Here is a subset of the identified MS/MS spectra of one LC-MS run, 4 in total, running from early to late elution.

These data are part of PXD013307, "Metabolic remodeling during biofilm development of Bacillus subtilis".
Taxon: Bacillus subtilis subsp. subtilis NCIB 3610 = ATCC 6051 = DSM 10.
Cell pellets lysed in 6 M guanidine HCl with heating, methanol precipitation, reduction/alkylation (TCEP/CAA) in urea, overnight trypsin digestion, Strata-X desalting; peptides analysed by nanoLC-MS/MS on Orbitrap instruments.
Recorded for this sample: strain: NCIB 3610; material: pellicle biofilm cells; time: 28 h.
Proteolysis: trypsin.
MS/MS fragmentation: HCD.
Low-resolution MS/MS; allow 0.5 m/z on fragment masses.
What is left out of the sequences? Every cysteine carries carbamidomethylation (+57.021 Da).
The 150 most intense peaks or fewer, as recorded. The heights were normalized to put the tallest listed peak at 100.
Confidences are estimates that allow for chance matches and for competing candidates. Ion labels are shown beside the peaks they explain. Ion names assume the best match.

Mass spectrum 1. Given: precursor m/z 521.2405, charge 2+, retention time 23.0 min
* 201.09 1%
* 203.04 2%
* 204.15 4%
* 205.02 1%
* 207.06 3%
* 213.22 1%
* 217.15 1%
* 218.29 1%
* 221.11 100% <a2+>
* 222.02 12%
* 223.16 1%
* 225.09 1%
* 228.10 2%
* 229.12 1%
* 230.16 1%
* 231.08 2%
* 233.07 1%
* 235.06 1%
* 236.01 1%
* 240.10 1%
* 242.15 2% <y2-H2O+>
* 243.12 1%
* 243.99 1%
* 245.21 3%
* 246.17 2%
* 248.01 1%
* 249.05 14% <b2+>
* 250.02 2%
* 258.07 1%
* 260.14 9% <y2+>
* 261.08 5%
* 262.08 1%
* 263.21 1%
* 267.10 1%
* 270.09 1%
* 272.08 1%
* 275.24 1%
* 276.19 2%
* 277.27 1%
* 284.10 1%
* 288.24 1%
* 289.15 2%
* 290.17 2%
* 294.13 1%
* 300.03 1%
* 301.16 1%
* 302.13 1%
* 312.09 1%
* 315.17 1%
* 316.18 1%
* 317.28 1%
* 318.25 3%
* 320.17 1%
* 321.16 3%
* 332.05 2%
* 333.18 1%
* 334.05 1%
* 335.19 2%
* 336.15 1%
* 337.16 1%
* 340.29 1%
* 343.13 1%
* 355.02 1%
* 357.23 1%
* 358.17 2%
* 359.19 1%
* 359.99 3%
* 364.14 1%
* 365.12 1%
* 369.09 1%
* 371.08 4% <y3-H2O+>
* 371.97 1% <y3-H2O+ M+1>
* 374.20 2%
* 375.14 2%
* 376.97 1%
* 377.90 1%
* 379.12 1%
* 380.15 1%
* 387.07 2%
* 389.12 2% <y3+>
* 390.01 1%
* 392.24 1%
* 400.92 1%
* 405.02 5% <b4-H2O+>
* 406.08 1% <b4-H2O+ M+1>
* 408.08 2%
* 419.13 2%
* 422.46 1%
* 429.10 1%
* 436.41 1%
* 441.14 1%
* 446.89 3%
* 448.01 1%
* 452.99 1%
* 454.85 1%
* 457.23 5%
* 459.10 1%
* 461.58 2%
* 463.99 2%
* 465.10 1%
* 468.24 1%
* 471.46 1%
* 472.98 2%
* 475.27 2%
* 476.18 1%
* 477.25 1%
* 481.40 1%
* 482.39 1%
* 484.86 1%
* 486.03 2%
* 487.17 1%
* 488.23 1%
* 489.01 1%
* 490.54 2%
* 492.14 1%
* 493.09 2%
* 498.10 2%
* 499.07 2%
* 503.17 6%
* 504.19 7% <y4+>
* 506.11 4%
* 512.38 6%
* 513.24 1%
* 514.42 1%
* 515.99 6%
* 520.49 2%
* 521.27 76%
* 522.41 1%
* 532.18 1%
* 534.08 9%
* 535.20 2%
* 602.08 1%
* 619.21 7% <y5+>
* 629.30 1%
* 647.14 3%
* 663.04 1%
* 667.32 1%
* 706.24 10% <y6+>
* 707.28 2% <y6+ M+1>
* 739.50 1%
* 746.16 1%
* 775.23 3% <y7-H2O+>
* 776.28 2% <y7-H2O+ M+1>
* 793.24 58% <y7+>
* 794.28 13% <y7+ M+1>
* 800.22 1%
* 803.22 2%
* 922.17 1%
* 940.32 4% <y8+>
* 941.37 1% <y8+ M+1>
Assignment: TFSSDDEIK
Estimated probability: 99%
Next best: none close
Calculated monoisotopic mass: 1040.4662 Da
Mass error: +0.2 ppm
Protein: Purine catabolism regulatory protein (pucR, O32138)

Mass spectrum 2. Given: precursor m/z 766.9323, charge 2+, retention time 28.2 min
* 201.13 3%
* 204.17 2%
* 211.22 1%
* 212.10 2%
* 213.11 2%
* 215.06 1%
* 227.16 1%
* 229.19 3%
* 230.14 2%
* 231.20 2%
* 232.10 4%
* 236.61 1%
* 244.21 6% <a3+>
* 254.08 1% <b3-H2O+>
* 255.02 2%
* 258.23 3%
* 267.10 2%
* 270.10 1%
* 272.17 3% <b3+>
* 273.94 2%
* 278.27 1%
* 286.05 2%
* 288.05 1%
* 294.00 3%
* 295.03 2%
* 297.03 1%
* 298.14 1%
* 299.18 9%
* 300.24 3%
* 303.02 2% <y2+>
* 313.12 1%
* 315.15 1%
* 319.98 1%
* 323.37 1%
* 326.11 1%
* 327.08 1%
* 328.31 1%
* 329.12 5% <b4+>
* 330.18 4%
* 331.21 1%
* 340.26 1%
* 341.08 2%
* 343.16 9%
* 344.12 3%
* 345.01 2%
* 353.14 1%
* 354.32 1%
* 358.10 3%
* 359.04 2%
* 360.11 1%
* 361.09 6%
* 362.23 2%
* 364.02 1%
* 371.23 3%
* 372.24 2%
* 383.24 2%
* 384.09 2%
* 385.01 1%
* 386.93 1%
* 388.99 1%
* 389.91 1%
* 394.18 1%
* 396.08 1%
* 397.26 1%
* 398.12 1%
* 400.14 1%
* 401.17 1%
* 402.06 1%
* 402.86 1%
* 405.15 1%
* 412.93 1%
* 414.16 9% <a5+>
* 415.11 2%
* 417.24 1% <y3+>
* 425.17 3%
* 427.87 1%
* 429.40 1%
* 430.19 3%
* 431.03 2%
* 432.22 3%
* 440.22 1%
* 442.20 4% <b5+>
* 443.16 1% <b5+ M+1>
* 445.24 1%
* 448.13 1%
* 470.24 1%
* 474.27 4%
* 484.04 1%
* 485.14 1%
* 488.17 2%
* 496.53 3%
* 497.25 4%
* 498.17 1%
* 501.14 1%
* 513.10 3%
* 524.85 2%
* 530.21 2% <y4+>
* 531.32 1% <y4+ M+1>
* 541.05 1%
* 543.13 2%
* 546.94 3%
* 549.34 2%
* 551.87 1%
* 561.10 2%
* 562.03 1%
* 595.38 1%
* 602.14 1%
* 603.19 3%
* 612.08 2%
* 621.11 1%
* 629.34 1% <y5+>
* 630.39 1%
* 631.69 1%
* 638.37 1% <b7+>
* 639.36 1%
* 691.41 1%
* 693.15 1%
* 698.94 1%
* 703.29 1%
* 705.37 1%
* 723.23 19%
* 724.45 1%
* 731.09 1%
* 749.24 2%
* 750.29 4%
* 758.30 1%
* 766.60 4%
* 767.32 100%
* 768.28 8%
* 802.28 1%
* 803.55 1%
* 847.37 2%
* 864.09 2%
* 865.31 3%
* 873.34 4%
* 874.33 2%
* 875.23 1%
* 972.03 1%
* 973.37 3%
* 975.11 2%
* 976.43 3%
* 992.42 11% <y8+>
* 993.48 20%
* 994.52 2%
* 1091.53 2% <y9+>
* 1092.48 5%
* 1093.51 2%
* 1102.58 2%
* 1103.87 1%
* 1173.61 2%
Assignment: AAEGIVPEHVLNRK
Estimated probability: 99%
Next best: none close
Calculated monoisotopic mass: 1531.8471 Da
Mass error: +1.9 ppm
Protein: Asparagine synthetase [glutamine-hydrolyzing] 1 (asnB, P54420)

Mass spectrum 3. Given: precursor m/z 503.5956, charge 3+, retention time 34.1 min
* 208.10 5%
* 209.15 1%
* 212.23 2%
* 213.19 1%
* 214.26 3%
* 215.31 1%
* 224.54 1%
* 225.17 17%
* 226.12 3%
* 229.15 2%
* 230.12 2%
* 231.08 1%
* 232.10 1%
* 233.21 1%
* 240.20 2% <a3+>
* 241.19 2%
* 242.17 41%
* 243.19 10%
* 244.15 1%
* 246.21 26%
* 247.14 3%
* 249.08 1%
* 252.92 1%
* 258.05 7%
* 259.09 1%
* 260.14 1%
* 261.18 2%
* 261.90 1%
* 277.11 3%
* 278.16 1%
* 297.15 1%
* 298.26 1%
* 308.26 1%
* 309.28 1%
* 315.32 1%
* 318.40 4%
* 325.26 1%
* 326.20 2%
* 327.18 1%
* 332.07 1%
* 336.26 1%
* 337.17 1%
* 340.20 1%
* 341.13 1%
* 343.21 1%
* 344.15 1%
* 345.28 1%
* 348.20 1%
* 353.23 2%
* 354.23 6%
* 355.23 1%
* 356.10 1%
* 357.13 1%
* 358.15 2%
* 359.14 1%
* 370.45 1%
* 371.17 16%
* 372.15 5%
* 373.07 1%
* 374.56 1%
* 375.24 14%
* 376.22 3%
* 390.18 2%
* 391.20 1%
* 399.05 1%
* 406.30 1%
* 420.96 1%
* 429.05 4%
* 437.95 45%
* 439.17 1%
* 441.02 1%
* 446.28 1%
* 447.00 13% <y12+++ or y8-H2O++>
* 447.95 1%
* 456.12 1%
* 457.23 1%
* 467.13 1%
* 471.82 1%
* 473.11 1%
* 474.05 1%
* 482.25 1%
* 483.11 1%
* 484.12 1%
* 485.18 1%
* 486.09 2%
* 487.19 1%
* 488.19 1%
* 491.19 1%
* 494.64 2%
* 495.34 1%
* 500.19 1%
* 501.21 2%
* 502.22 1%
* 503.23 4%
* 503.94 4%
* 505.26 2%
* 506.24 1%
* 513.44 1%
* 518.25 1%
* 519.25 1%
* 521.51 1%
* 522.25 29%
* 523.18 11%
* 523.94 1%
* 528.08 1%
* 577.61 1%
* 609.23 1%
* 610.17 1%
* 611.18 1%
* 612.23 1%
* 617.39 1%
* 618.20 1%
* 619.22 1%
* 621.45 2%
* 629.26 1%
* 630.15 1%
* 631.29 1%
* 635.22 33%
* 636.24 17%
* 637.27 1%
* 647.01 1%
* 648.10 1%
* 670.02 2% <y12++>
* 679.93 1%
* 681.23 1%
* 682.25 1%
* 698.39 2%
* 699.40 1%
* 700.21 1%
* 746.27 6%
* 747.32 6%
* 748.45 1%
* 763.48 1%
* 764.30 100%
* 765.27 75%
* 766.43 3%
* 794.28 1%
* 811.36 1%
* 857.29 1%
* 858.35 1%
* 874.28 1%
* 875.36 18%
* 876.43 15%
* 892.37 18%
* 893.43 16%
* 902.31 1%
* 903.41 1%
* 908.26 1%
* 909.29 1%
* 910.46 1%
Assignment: AVPSEDVLSEHLGR
Estimated probability: 90%
Next best: none close
Calculated monoisotopic mass: 1507.7631 Da
Mass error: +1.3 ppm
Protein: DNA polymerase I (polA, O34996)

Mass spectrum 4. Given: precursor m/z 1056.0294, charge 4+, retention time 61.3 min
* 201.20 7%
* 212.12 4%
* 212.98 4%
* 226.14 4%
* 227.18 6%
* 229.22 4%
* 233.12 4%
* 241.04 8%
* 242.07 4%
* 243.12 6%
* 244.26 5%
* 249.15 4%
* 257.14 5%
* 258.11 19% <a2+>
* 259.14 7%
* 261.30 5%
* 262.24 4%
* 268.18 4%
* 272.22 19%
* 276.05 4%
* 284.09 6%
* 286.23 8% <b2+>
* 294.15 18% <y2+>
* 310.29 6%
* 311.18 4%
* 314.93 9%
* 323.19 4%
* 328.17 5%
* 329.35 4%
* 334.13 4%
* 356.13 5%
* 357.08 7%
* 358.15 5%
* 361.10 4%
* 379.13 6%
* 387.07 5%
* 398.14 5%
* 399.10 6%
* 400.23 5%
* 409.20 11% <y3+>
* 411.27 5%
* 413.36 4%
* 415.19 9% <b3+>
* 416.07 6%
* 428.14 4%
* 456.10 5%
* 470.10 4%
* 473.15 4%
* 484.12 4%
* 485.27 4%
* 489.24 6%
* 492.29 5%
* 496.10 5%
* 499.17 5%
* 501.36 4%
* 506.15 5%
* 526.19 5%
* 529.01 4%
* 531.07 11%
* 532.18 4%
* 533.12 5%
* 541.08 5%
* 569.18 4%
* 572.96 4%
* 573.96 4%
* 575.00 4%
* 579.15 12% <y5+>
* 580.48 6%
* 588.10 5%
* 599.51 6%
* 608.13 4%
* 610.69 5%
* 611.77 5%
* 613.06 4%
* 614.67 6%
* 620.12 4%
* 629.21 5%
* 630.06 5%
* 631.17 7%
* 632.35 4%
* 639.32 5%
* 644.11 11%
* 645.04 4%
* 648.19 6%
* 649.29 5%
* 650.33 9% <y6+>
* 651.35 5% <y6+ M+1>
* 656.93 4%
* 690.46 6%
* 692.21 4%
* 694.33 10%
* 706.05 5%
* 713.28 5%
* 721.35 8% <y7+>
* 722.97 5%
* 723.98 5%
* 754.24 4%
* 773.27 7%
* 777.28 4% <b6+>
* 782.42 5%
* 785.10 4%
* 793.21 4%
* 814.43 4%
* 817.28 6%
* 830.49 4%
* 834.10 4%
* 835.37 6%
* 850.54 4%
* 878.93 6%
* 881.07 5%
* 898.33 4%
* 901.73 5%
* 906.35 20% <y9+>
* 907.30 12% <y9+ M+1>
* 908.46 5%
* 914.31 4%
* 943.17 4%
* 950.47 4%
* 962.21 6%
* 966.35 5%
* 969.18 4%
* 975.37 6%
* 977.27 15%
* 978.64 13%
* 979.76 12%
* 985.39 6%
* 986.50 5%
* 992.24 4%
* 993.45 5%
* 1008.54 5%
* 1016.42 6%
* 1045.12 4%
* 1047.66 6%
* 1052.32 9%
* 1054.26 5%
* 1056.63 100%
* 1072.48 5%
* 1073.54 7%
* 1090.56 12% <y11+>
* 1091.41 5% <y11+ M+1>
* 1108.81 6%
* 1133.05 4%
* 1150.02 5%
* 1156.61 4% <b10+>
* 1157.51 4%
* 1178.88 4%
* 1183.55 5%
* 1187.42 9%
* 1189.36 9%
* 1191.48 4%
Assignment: WVEFQSGPPQFEGLAADKLDFSQVGNSPVIAGQAAGIDFK
Estimated probability: 90%
Next best: none close
Calculated monoisotopic mass: 4220.0855 Da
Mass error: +0.7 ppm
Protein: Putative aliphatic sulfonates-binding protein (ssuA, P40400)